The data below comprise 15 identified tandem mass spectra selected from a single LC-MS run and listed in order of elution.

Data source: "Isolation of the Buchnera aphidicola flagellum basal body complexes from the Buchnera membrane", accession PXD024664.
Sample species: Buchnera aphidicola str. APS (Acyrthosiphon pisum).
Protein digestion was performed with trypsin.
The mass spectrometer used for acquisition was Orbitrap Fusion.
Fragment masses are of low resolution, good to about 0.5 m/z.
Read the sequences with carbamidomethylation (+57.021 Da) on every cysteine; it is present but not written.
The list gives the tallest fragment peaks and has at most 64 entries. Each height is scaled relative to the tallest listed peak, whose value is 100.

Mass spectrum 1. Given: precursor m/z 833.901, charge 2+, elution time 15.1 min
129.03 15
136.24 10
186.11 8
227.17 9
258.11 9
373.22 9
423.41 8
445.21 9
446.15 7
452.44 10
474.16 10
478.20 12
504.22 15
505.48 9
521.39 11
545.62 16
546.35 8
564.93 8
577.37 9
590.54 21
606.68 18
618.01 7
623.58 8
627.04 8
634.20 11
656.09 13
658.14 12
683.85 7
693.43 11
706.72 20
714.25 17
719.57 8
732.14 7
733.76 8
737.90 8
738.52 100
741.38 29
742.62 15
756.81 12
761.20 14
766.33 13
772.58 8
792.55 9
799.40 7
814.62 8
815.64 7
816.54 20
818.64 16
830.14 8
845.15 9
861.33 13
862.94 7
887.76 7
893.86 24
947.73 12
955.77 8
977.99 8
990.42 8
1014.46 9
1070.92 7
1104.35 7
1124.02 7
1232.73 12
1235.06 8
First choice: LSSSLGESSHHICPR (probable, 90%)
Bond coverage: 1 of 14
Protein match: Ribonuclease E (rne, P57429)
Order taken from the database: L1-L5, G6-R15
Peaks accounted for: y10^2 (590.54), y4 or b6 (545.62)

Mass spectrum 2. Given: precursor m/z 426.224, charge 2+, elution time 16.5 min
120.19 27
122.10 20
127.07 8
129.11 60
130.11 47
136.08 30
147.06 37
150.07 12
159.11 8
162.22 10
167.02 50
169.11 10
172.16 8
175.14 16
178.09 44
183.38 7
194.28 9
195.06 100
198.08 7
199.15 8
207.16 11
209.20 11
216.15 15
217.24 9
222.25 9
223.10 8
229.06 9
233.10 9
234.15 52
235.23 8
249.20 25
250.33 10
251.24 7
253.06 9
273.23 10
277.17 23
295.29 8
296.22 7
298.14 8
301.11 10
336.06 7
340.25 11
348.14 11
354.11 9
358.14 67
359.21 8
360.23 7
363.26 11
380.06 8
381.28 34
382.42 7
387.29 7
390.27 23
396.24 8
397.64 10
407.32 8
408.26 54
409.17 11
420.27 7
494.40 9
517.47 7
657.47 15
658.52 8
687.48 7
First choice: GHYIFSK (confident, 99%)
Bond coverage: 5 of 6
Protein match: 2-oxoglutarate dehydrogenase E1 component (sucA, P57388)
Order taken from the database: G1-H2
Peaks accounted for: y1 (147.06), y2 (234.15), y3 (381.28), y4 (494.40), y5 (657.47), b2 (195.06), b3 (358.14), y1-18 (129.11), y2-18 (216.15), a2 (167.02), imm. F (120.19), imm. Y (136.08), b3 M+1 (359.21), y3 M+1 (382.42), y5 M+1 (658.52)

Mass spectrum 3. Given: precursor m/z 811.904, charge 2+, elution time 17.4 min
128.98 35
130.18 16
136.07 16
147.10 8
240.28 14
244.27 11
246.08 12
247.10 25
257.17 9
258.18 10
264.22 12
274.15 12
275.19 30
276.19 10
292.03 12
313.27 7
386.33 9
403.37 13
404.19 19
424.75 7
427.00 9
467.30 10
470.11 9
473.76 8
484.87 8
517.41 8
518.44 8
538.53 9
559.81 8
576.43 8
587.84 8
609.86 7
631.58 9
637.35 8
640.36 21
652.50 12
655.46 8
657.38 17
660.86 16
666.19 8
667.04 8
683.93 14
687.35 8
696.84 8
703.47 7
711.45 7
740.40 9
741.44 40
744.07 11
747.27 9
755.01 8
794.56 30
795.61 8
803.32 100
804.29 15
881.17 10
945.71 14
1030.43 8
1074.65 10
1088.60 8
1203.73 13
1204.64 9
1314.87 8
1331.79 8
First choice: QYQEENSNILEKK (confident, 99%)
Bond coverage: 8 of 12
Protein match: Trigger factor (tig, P57546)
Order taken from the database: Q1-Y2, N6-I9
Peaks accounted for: y1 (147.10), y2 (275.19), y3 (404.19), y4 (517.41), y8 (945.71), y9 (1074.65), y10 (1203.73), y11 (1331.79), y11^2 (666.19), b2 (292.03), y1-18 (128.98), y2-18 (257.17), y2-17 (258.18), b2-18 (274.15), b9-18 (1088.60), a2 (264.22), p-18^2 (803.32), imm. Y (136.07), y10 M+1 (1204.64)

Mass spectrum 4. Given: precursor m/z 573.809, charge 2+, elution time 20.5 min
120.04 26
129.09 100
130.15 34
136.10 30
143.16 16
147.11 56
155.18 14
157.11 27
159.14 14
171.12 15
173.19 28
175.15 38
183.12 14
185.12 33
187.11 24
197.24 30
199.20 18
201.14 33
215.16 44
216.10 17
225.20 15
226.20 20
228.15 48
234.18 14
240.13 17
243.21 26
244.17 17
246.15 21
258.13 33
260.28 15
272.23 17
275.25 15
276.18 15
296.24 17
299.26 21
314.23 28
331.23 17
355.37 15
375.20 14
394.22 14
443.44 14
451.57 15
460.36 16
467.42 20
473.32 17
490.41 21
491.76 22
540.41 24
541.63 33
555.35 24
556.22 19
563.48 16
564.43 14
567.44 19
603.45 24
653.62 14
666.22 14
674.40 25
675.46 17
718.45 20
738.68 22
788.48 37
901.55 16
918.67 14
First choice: SSAINALTNQK (confident, 99%)
Bond coverage: 7 of 10
Protein match: Probable GTP-binding protein EngB (engB, P57507)
Order taken from the database: T8-N9, Q10-K11
Peaks accounted for: y2 (275.25), y4 (490.41), y5 (603.45), y6 (674.40), y7 (788.48), y8 (901.55), b2 (175.15), b3 (246.15), b5 (473.32), y1-18 (129.09), b2-18 (157.11), b3-18 (228.15), a4 (331.23), y1 or a2 (147.11)

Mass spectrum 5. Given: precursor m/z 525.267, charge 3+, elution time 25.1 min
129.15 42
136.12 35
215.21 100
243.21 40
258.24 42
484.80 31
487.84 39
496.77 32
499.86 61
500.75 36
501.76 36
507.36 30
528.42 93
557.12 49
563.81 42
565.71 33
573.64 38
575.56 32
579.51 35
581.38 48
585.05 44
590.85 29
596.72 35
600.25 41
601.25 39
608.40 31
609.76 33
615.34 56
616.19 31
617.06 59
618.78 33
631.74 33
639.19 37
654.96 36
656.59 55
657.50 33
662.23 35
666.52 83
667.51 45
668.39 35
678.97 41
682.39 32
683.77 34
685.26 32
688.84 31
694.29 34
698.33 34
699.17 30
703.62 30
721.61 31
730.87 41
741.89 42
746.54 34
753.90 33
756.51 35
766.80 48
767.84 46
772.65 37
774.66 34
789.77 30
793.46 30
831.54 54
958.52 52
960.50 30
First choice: IEYLSHGGLDDVQK (confident, 99%)
Bond coverage: 6 of 13
Protein match: Flagellar L-ring protein (flgH, P57425)
Order taken from the database: G7-K14
Peaks accounted for: y8 (831.54), y9^2 (484.80), y10^2 (528.42), y11^2 (585.05), y12^2 (666.52), y13^2 (730.87), b2 (243.21), a2 (215.21), imm. Y (136.12)

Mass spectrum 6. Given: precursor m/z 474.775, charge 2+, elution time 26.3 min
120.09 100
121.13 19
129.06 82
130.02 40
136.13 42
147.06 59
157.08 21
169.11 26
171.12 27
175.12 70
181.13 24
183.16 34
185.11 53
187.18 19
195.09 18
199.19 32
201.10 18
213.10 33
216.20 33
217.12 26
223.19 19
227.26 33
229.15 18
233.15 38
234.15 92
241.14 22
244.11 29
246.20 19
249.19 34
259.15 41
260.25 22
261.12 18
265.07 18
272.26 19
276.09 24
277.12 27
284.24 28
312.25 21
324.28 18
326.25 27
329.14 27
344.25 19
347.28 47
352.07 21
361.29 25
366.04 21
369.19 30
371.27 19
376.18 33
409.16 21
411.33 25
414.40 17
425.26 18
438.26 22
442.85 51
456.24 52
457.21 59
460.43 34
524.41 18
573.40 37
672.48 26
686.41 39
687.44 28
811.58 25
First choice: M(ox)EVILLSK (confident, 99%)
Bond coverage: 6 of 7
Protein match: Large ribosomal subunit protein bL9 (rplI, P57625)
Order taken from the database: M1-E2
Peaks accounted for: y1 (147.06), y2 (234.15), y3 (347.28), y4 (460.43), y5 (573.40), y6 (672.48), b2 (277.12), b3 (376.18), b2-18 (259.15), a1 (120.09), a2 (249.19)

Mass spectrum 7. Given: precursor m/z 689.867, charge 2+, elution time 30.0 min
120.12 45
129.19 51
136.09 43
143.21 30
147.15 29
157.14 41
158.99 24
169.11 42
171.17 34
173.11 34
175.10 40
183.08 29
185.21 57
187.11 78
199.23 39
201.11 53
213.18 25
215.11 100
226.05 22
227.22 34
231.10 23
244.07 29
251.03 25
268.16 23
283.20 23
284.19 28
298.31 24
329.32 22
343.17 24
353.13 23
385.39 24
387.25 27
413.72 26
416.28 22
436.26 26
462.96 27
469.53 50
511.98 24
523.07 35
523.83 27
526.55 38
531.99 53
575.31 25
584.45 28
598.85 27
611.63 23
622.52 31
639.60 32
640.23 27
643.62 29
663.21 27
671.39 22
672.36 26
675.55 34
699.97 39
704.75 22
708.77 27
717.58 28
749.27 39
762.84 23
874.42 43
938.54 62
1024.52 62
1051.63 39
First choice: TLIISDNGIGM(ox)TK (confident, 98%)
Bond coverage: 7 of 12
Protein match: Chaperone protein HtpG (htpG, P57555)
Order taken from the database: S5-D6, G8-T12
Peaks accounted for: y1 (147.15), y6 (622.52), y9 (938.54), y10 (1051.63), y10^2 (526.55), y12^2 (639.60), b2 (215.11), b6 (643.62), y1-18 (129.19), a2 (187.11)

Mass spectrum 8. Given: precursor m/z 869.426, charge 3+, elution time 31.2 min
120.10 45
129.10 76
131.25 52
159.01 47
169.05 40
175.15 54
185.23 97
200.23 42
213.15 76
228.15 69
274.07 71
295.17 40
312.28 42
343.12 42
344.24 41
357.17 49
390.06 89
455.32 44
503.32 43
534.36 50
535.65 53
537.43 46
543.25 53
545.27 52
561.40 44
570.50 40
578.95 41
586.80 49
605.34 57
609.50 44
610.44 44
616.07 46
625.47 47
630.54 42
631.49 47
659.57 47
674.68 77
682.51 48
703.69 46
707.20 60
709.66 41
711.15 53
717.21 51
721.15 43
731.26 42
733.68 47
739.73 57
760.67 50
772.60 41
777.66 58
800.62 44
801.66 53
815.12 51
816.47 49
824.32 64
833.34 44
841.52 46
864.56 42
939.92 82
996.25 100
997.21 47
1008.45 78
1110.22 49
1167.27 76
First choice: LCNDIITEETIKQNNITDTENK (probable, 90%)
Bond coverage: 7 of 21
Protein match: ATP-dependent Clp protease ATP-binding subunit ClpX (clpX, P57548)
Order taken from the database: L1-C2, D4-I5, I6-E8, E9-T10, I11-I16, T17-T19, E20-K22
Peaks accounted for: y3 (390.06), y6 (707.20), y12^2 (709.66), y14^2 (824.32), y17^2 (996.25), y19^2 (1110.22), y20^2 (1167.27), b2 (274.07), b5 (616.07)

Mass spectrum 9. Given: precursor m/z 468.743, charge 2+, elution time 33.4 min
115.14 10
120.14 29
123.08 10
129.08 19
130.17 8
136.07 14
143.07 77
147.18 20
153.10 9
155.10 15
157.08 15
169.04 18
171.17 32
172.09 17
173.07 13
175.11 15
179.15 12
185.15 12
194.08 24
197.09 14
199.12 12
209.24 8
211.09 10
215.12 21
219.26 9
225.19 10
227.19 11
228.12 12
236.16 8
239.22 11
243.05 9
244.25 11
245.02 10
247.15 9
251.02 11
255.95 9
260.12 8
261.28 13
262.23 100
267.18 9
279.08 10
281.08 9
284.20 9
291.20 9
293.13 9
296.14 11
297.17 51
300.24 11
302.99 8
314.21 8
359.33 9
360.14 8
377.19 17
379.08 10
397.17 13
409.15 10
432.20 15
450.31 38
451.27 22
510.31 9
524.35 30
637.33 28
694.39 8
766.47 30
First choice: GLELFDSR (confident, 99%)
Bond coverage: 6 of 7
Protein match: Phosphopentomutase (deoB, P57607)
Order taken from the database: G1-L2
Peaks accounted for: y1 (175.11), y2 (262.23), y3 (377.19), y4 (524.35), y5 (637.33), y6 (766.47), b2 (171.17), b3 (300.24), b2-18 (153.10), a2 (143.07), imm. F (120.14)

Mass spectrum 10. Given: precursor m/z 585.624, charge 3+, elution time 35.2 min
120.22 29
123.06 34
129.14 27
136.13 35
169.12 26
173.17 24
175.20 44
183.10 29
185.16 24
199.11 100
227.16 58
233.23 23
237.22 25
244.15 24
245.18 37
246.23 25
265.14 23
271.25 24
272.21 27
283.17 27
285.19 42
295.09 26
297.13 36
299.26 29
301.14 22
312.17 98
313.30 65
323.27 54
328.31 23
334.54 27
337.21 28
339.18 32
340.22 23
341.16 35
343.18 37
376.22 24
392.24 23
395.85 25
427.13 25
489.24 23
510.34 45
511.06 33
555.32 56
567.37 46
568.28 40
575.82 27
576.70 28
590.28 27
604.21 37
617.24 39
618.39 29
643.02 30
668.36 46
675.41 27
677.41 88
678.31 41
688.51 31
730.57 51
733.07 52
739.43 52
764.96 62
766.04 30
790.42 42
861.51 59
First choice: ILPM(ox)M(ox)YLALSYDHR (confident, 98%)
Bond coverage: 9 of 13
Protein match: Dihydrolipoyllysine-residue succinyltransferase component of 2-oxoglutarate dehydrogenase complex (sucB, P57389)
Order taken from the database: P3-M4, M5-L7
Peaks accounted for: y1 (175.20), y2 (312.17), y3 (427.13), y4 (590.28), y5 (677.41), y6 (790.42), y6^2 (395.85), y7 (861.51), y10^2 (643.02), y12^2 (764.96), y12^3 (510.34), b2 (227.16), imm. Y (136.13), y5 M+1 (678.31)

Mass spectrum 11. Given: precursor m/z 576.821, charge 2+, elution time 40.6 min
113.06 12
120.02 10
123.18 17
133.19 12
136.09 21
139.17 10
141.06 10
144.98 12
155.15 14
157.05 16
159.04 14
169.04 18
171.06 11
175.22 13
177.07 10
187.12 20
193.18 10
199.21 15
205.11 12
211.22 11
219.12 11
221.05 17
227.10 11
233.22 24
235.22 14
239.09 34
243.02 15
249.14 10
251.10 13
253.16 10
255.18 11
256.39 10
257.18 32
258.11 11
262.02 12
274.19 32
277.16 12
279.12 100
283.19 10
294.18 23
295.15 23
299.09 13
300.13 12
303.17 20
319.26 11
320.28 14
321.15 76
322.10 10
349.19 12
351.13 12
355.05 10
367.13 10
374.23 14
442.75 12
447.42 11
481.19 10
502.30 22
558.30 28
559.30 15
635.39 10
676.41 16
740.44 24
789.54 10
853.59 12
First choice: GEILSVFIM(ox)K (probable, 90%)
Bond coverage: 4 of 9
Protein match: Bifunctional aspartokinase/homoserine dehydrogenase (thrA, P57290)
Order taken from the database: G1-E2, S5-I8, M9-K10
Peaks accounted for: y2 (294.18), y6 (740.44), y7 (853.59), b2 (187.12), y2-17 (277.16), b2-18 (169.04), a2 (159.04), imm. F (120.02)

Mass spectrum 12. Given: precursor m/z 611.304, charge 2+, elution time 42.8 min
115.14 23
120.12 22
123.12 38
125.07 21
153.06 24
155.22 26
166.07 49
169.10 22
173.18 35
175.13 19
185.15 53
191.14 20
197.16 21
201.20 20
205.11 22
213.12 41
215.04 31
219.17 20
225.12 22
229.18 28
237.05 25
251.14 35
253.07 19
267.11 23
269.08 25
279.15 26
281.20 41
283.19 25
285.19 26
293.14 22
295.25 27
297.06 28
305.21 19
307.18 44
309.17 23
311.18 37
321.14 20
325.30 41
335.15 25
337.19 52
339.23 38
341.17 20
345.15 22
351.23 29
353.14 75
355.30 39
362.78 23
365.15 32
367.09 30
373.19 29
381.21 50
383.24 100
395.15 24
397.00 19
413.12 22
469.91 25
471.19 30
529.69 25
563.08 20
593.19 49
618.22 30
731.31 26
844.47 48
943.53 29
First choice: VLSDMHFLIM(ox) (probable, 90%)
Bond coverage: 3 of 9
Protein match: Dihydrolipoyllysine-residue acetyltransferase component of pyruvate dehydrogenase complex (aceF, P57302)
Order taken from the database: V1-L2, S3-L8
Peaks accounted for: y1 (166.07), y2 (279.15), b2 (213.12), b8 (943.53), a2 (185.15), imm. F (120.12)

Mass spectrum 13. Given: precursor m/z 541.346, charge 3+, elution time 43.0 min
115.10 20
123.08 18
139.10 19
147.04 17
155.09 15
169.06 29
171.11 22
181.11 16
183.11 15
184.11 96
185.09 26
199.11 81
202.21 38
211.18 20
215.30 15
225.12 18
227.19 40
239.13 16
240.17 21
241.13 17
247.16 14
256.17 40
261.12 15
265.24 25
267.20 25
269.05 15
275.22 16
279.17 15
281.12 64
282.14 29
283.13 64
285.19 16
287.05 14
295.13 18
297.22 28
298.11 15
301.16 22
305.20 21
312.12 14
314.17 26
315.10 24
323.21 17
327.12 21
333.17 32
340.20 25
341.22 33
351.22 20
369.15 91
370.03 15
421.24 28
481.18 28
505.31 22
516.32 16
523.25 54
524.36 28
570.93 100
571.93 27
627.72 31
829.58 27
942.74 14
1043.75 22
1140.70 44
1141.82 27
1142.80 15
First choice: ILAALPTIELALQKK (confident, 99%)
Bond coverage: 10 of 14
Protein match: Phosphoglycerate kinase (pgk, P57525)
Order taken from the database: E9-A11
Peaks accounted for: y1 (147.04), y2 (275.22), y3^2 (202.21), y4 (516.32), y7 (829.58), y8 (942.74), y9 (1043.75), y10 (1140.70), y10^2 (570.93), y11^2 (627.72), b2 (227.19), b4 (369.15), b7^2 (341.22), a2 (199.11), b4-18 or y6^2 (351.22), b4 M+1 (370.03), y10 M+1 (1141.82)

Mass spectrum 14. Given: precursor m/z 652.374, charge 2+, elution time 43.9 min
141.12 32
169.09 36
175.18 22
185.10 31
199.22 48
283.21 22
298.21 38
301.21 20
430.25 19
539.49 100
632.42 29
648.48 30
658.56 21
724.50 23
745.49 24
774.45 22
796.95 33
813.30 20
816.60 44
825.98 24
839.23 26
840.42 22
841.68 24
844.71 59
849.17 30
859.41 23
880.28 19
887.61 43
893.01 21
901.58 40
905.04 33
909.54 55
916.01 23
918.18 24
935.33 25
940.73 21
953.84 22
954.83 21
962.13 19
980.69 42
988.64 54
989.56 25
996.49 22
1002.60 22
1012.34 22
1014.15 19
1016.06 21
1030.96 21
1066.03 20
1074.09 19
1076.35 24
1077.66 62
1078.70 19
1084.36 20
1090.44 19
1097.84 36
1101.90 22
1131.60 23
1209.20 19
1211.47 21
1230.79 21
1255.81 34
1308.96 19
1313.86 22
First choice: LIPANFSFLGPK (probable, 90%)
Bond coverage: 5 of 11
Protein match: Bifunctional chorismate mutase/prephenate dehydratase (pheA, P57472)
Order taken from the database: N5-F6, S7-L9, G10-K12
Peaks accounted for: y3 (301.21), y6 (648.48), y8 (909.54), y9 (980.69), y10 (1077.66), y10^2 (539.49), y3-18 (283.21), a2 (199.22), y10 M+1 (1078.70)

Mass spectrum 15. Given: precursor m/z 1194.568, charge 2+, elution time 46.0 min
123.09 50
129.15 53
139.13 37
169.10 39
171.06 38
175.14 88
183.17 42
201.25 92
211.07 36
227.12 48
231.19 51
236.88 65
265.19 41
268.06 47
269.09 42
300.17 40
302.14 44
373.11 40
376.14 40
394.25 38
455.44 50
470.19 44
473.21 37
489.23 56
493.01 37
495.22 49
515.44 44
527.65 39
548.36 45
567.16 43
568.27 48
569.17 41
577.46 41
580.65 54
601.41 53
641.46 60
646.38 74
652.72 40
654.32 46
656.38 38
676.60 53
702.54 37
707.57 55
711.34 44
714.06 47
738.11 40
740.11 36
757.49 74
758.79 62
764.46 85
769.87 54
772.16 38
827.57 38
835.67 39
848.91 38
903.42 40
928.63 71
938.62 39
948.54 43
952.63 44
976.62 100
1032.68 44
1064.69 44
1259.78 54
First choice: TYTESSTTSNGPVDAIYQALNR (probable, 90%)
Bond coverage: 8 of 21
Protein match: 2-isopropylmalate synthase (leuA, Q9ZEY8)
Order taken from the database: T1-Y2, T3-E4, S5-G11, P12-D14, A15-I16, A19-N21
Peaks accounted for: y1 (175.14), y4 (473.21), y5 (601.41), y6 (764.46), y8 (948.54), y11 (1259.78), b2 (265.19), b4 (495.22)